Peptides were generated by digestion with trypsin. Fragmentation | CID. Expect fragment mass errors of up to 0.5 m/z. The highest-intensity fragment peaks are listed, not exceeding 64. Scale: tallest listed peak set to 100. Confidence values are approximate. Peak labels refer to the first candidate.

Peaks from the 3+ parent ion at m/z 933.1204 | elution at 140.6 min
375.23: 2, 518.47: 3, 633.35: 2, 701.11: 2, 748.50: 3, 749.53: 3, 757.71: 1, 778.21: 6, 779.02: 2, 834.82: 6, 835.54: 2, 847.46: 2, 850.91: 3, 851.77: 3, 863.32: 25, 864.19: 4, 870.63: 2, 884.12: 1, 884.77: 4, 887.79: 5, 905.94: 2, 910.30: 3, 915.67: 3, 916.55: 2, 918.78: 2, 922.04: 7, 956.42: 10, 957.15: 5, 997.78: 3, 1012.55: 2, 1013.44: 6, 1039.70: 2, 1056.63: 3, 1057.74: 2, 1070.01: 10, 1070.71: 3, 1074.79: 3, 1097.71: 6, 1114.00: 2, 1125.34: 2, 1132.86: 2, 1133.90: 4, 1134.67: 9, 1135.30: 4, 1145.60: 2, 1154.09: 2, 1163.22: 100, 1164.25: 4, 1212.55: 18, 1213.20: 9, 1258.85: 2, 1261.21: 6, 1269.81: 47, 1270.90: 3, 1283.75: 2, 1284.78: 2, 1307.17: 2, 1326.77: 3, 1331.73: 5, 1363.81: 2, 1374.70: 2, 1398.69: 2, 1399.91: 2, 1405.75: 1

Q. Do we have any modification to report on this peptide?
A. Nope.

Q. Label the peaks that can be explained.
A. 375.23: b3, 518.47: y4, 748.50: y6, 778.21: y12++, 850.91: b14++, 863.32: y14++, 956.42: y15++, 1070.01: y17++, 1212.55: y20++

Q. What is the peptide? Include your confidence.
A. {"FLNVGENLWGLRDWYSVDDIEEK": "secure"}